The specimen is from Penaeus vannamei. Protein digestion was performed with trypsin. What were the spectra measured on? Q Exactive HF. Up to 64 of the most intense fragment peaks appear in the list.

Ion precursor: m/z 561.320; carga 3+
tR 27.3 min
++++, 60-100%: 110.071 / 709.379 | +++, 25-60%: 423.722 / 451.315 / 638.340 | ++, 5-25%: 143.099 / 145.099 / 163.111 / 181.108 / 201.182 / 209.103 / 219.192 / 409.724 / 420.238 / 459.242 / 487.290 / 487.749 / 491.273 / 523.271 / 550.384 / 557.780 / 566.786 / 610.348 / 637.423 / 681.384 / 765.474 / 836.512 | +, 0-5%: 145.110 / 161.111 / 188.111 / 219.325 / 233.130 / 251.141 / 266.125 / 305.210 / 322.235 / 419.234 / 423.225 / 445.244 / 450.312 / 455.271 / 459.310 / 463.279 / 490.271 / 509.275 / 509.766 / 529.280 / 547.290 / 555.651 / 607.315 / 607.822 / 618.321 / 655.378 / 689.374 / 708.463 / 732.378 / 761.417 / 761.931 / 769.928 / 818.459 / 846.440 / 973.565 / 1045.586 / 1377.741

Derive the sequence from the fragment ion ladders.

The uncharged mass of the precursor at m/z 561.320 (3+) is 1680.938 Da.

y series from the C-terminal end, starting value H2O + H+ (19.018):
y1 451.315: +432.297 = K(+304.21)
y2 550.384: +99.069 = V
y3 637.423: +87.039 = S
y4 708.463: +71.040 = A
y5 765.474: +57.011 = G
y6 836.512: +71.038 = A
y7 973.565: +137.053 = H
Step from the final y ion to the whole peptide (MH+): 708.38 = residues left unassigned

b-ion ladder, read starting at the N-terminus, from a single proton (1.007):
b1 420.238: +419.231 = D with the terminal +304.21
b2 491.273: +71.035 = A
b3 638.340: +147.067 = F
b4 709.379: +71.039 = A
b5 846.440: +137.061 = H

With a calculated mass of 1680.941 Da, [iTRAQ8plex]-DAFAHAGASVK[iTRAQ8plex] is the matched peptide.

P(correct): 99%
Peak labels: H immonium at 110.07, internal-AH-CO at 181.11, internal-AH at 209.10, internal-HAG at 266.13, whole tag at 305.21, b1+ at 420.24, b5++ at 423.72, y1+ at 451.32, b6++ at 459.24, a2+ at 463.28, y7++ at 487.29, b7++ at 487.75, b2+ at 491.27, b8++ at 523.27, y2+ at 550.38, p-NH3+++ at 555.65, b9-H2O++ at 557.78, b9++ at 566.79, b10-H2O++ at 607.32, b10-H2O++ iso1 at 607.82, a3+ at 610.35, y3+ at 637.42, b3+ at 638.34, a4+ at 681.38, y4+ at 708.46, b4+ at 709.38, y5+ at 765.47, y6+ at 836.51, b5+ at 846.44, y7+ at 973.57